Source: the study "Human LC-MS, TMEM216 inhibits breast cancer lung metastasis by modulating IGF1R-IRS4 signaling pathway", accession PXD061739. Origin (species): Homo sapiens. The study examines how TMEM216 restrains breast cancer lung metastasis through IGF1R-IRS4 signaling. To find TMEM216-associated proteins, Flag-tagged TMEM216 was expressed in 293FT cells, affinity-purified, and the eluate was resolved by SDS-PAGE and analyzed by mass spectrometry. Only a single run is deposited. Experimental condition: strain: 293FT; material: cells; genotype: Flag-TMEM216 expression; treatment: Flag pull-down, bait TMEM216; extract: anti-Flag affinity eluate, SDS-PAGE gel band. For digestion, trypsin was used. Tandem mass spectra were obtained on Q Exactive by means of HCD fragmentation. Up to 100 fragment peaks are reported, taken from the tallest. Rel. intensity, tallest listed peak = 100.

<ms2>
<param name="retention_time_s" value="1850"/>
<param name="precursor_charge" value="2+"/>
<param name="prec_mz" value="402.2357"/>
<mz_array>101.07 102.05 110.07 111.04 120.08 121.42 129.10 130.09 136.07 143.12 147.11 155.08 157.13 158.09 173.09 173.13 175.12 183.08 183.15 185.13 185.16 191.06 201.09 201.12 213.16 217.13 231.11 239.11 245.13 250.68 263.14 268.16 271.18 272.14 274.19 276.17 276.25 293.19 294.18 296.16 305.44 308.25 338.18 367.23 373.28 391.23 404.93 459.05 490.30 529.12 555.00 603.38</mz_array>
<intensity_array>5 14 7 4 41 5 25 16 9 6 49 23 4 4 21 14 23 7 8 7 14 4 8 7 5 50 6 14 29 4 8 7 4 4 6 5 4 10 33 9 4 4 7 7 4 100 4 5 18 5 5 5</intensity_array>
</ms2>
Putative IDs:
- EALVPFK, 0.99
PTMs: none
Molecular formula: C39H62N8O10
Monoisotopic mass: 802.4589 Da
Backbone bonds with an ion: 5 of 6
From protein: Protein MON2 homolog (MON2, Q7Z3U7)
Residues: 1696-1702
Organism: Homo sapiens
Measured neutral mass: 802.457 Da
Residues the ladder does not order: E1-A2
Explained peaks:
| m/z | ion |
|---|---|
| 147.11 | y1 |
| 294.18 | y2 |
| 391.23 | y3 |
| 490.30 | y4 |
| 603.38 | y5 |
| 201.09 | b2 |
| 129.10 | y1-H2O |
| 130.09 | y1-NH3 |
| 276.17 | y2-H2O |
| 183.08 | b2-H2O |
| 296.16 | b3-H2O |
| 102.05 | a1 |
| 173.09 | a2 |
| 157.13 | int AL-CO |
| 185.13 | int AL |
| 217.13 | int PF-CO |
| 245.13 | int PF |
| 120.08 | imm F |